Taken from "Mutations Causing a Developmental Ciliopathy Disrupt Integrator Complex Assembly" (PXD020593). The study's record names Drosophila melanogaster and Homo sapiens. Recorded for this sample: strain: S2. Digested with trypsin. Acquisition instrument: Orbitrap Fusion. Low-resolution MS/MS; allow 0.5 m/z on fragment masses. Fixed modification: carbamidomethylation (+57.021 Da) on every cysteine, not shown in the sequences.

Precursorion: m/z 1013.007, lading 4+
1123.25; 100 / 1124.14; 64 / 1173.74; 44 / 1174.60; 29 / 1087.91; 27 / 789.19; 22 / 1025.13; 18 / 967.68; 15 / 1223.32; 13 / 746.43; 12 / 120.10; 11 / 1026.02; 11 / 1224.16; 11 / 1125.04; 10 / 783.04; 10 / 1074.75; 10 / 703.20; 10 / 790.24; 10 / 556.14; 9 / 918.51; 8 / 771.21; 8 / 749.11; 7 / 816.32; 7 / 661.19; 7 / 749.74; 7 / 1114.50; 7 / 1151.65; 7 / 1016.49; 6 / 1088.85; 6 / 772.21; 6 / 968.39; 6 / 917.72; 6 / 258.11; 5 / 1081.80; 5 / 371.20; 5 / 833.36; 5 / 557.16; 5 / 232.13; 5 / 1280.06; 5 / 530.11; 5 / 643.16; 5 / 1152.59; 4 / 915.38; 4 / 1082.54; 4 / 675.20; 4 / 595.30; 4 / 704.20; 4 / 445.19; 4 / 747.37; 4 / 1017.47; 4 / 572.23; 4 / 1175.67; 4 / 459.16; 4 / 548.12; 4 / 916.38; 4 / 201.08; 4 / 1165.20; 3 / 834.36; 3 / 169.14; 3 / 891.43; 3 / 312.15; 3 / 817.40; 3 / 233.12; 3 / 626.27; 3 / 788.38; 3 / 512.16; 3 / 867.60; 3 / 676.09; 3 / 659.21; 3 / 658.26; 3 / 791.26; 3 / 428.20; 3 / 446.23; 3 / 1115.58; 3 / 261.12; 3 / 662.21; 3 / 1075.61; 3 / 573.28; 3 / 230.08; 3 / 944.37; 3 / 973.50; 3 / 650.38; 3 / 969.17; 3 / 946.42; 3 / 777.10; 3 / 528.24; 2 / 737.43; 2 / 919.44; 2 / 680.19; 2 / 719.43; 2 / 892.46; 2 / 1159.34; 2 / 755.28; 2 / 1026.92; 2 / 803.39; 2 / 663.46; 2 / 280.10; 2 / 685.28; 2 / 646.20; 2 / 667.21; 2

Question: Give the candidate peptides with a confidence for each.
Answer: GCGSADLQPCLGQFLVTPVDVTSRPSSCLINFLLNGR
Reliability: firm, 99%
Not ruled out: none close

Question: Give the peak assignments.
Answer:
m/z 120.10: immonium F
m/z 232.13: y2
m/z 459.16: y4
m/z 548.12: b6
m/z 572.23: y5
m/z 661.19: b7
m/z 662.21: b7 13C
m/z 719.43: y6
m/z 771.21: b8-H2O
m/z 783.04: y21^3
m/z 789.19: b8
m/z 790.24: b8 13C
m/z 833.36: y7
m/z 946.42: y8
m/z 967.68: y17^2
m/z 1025.13: y18^2
m/z 1074.75: y19^2
m/z 1087.91: y29^3
m/z 1123.25: y20^2
m/z 1173.74: y21^2
m/z 1223.32: y22^2

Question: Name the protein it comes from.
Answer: Protein asunder (Asun, Q9VEX5, Drosophila melanogaster), residues 333 to 369.

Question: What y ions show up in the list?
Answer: y2, y4, y5, y6, y7, y8, y17, y18, y19, y20, y21, y22 and y29.